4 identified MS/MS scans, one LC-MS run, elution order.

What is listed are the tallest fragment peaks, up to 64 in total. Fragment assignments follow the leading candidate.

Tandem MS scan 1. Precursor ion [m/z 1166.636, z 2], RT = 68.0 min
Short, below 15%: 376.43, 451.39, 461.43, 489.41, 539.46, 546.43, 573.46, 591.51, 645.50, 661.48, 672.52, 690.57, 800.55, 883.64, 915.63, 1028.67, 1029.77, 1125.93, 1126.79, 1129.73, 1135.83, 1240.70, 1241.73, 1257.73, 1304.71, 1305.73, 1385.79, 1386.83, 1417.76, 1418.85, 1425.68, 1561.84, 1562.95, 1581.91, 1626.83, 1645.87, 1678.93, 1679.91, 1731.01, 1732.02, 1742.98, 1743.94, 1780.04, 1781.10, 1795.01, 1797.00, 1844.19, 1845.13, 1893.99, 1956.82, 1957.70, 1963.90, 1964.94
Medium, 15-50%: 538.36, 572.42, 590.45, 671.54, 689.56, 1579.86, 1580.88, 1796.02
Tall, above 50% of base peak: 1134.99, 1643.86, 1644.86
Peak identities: 451.39 y1+ +K[iTRAQ8plex]; 538.36 y2+ +S; 800.55 y4+ +FD; 1304.71 y8+; 1417.76 y9+ +L; 1643.86 y11+ +PE; 1742.98 y12+ +V; 376.43 b1+ +[iTRAQ8plex]-A; 489.41 b2+ +L; 590.45 b3+ +T; 689.56 b4+ +V; 915.63 b6+ +PE; 1028.67 b7+ +L; 1129.73 b8+ +T; 1257.73 b9+ +Q; 1385.79 b10+ +Q; 1679.91 b12+ +M[Oxidation]F; 1795.01 b13+ +D; 1626.83 y11-NH3+; 572.42 b3-H2O+; 671.54 b4-H2O+; 1240.70 b9-NH3+; 461.43 a2+; 661.48 a4+; 539.46 y2+ 13C; 591.51 b3+ 13C; 690.57 b4+ 13C; 1029.77 b7+ 13C; 1241.73 b9-NH3+ 13C; 1305.73 y8+ 13C; 1386.83 b10+ 13C; 1418.85 y9+ 13C; 1644.86 y11+ 13C; 1743.94 y12+ 13C; 1796.02 b13+ 13C
Suggested sequence: [iTRAQ8plex]-ALTVPELTQQM[Oxidation]FDSK[iTRAQ8plex]
Posterior probability: 99%
Alternatives: n/a

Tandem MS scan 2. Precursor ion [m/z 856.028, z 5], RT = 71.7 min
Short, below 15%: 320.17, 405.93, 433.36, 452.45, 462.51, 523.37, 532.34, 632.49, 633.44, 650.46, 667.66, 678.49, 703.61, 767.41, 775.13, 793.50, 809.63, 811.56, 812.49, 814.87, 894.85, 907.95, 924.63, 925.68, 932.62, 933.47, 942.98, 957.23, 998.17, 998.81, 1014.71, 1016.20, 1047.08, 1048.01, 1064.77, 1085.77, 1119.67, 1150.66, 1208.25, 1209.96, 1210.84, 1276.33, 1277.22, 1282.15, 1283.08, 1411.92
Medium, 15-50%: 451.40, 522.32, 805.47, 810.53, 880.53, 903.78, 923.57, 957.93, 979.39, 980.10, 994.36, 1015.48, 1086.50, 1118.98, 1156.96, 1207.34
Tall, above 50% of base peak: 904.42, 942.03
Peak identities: 451.40 y1+ +K[iTRAQ8plex]; 522.32 y2+ +A; 650.46 y3+ +Q; 810.53 y4+ +C[Carbamidomethyl]; 405.93 y4++; 923.57 y5+ +L; 462.51 y5++; 932.62 y14++; 703.61 b4+; 1150.66 b17++; 1207.34 b18++ +I; 805.47 b18+++; 903.78 b21+++ +PQA; 1411.92 b22++ +I; 979.39 b23+++ +L; 1085.77 b26+++ +GM[Oxidation]D; 433.36 y1-H2O+; 632.49 y3-H2O+; 633.44 y3-NH3+; 793.50 y4-NH3+; 1119.67 y7-H2O+ or y26+++; 452.45 y1+ 13C; 523.37 y2+ 13C; 811.56 y4+ 13C; 924.63 y5+ 13C
Suggested sequence: [iTRAQ8plex]-AIVDC[Carbamidomethyl]GFEHPSEVQHEC[Carbamidomethyl]IPQAILGM[Oxidation]DVLC[Carbamidomethyl]QAK[iTRAQ8plex]
Posterior probability: 99%
Alternatives: n/a

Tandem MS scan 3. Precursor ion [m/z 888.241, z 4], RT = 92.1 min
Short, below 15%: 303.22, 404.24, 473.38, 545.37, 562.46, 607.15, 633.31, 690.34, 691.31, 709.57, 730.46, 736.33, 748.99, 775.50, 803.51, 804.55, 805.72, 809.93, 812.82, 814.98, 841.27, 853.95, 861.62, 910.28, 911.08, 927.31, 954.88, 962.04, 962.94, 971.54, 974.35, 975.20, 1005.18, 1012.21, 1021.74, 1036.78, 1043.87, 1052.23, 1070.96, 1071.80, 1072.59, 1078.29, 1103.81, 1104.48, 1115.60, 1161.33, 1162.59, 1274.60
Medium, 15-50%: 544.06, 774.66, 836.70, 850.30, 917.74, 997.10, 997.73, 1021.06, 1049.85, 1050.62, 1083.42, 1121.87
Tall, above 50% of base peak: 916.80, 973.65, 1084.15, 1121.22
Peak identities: 861.62 y9++; 910.28 y10++ +P; 1103.81 y13++ +EEE; 736.33 y13+++; 1161.33 y14++ +D; 774.66 y14+++; 1274.60 y16++ +LL; 973.65 y20+++; 997.10 y21+++ +A; 1021.06 y22+++ +A; 1049.85 y23+++ +S; 1083.42 y24+++ +T; 1121.22 y25+++ +I; 303.22 b2+ +[Acetyl]-M[Oxidation]I; 404.24 b3+ +T; 562.46 b5+ +SA; 633.31 b6+ +A; 690.34 b7+ +G; 803.51 b8+ +I; 473.38 b4-H2O+; 916.80 y18+++ or b9+; 804.55 b8+ 13C
Suggested sequence: [Acetyl]-M[Oxidation]ITSAAGIISLLDEEEPQLK[iTRAQ8plex]EFALHK[iTRAQ8plex]
Posterior probability: 99%
Alternatives: n/a

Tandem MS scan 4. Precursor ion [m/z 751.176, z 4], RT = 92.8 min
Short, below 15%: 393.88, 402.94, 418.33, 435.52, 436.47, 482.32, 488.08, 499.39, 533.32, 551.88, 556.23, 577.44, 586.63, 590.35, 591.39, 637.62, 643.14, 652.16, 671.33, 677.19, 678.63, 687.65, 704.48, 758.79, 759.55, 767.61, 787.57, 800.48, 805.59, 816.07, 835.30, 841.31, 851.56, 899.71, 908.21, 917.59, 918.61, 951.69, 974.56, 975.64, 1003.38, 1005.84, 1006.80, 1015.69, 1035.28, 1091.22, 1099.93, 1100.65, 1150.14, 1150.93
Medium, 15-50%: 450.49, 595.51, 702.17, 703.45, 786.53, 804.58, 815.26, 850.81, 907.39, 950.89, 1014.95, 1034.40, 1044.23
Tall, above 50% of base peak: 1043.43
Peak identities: 482.32 y4+; 499.39 y8++; 637.62 y10++ +YL; 702.17 y11++ +E; 758.79 y12++ +L; 815.26 y13++ +I; 850.81 y14++ +A; 907.39 y15++ +L; 950.89 y16++ +S; 1014.95 y17++ +Q; 1043.43 y18++ +G; 1099.93 y19++ +I; 1150.14 y20++ +T; 418.33 b1+ +[iTRAQ8plex]-I; 533.32 b2+ +D; 590.35 b3+ +G; 703.45 b4+ +I; 804.58 b5+ +T; 402.94 b5++; 917.59 b6+ +I; 974.56 b7+ +G; 800.48 b13++; 786.53 b5-H2O+; 591.39 b3+ 13C; 704.48 b4+ 13C; 787.57 b5-H2O+ 13C; 805.59 b5+ 13C; 918.61 b6+ 13C; 975.64 b7+ 13C
Suggested sequence: [iTRAQ8plex]-IDGITIGQSLAILEYLEETRPIPR
Posterior probability: 99%
Alternatives: n/a

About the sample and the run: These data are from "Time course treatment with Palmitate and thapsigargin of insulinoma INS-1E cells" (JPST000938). Sample origin: Rattus rattus. Recorded for this sample: material: INS-1E insulinoma cells; strain: INS-1E. Digested with trypsin. Run on LTQ Orbitrap Velos, fragmented with CID. Low-resolution MS/MS; allow 0.5 m/z on fragment masses.